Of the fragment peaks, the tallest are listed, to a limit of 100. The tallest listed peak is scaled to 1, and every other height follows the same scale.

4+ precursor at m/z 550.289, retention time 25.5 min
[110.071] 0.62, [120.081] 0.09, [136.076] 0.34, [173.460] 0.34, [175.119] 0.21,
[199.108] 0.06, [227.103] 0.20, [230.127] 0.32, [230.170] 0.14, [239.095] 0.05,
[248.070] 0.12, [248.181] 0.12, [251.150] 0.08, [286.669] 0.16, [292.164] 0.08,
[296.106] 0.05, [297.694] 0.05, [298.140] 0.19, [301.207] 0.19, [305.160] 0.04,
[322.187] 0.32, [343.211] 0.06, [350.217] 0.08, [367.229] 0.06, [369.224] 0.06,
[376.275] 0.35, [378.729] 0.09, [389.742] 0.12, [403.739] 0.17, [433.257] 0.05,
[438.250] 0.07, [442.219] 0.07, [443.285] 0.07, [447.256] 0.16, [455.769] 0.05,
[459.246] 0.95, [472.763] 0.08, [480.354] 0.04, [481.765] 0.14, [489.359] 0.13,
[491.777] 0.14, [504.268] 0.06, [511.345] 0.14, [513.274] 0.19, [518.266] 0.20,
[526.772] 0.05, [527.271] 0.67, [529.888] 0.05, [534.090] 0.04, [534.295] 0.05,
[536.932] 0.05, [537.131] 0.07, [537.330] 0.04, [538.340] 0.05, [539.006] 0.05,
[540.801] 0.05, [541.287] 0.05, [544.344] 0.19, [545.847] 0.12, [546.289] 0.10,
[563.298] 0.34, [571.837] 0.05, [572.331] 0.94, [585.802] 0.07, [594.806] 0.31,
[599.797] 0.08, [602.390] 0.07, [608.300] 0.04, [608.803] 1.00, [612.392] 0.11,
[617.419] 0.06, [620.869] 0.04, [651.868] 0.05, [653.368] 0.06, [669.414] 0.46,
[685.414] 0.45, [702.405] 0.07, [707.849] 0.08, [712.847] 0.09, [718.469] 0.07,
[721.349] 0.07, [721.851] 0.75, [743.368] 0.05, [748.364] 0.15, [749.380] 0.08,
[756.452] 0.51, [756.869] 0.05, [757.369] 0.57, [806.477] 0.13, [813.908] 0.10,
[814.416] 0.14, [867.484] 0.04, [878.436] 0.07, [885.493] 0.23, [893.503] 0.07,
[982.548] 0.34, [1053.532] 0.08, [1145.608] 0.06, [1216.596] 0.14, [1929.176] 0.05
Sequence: [TMT6plex]-APLTGHSC[Carbamidomethyl]YPEALLHFR
Reliability: 0.99
PTMs: a TMT 6/10/11-plex tag on the N-terminus and carbamidomethylation on C8; Monoisotopic mass: 2197.1305 Da; Share of listed intensity explained: 72%; Bond coverage: 15 of 16; Protein match: Legumain (LGMN, Q99538); Position in protein: 371-387; Protein's organism: Homo sapiens
Peak annotations:
mz,ion
175.119,y1
322.187,y2
459.246,y3
230.127,y3^2+
572.331,y4
286.669,y4^2+
685.414,y5
343.211,y5^2+
756.452,y6
378.729,y6^2+
885.493,y7
982.548,y8
491.777,y8^2+
1145.608,y9
301.207,b1
511.345,b3
612.392,b4
669.414,b5
806.477,b6
403.739,b6^2+
893.503,b7
447.256,b7^2+
1053.532,b8
527.271,b8^2+
1216.596,b9
608.803,b9^2+
721.851,b11^2+
757.369,b12^2+
813.908,b13^2+
305.160,y2-NH3
442.219,y3-NH3
867.484,y7-H2O
438.250,b7-H2O^2+
518.266,b8-H2O^2+
599.797,b9-H2O^2+
712.847,b11-H2O^2+
748.364,b12-H2O^2+
199.108,int. PE-CO
227.103,int. PE
248.070,int. SC[Carbamidomethyl]
251.150,int. LH
298.140,int. PEA
110.071,Imm-H
120.081,Imm-F
136.076,Imm-Y
230.170,whole tag
814.416,b13^2+ M+1

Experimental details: Origin (species): Homo sapiens. Conditions of this sample: material: sperm from semen; clinical group: normal. Proteins were proteolysed with trypsin. The instrument was Orbitrap Fusion, and the fragmentation method was HCD.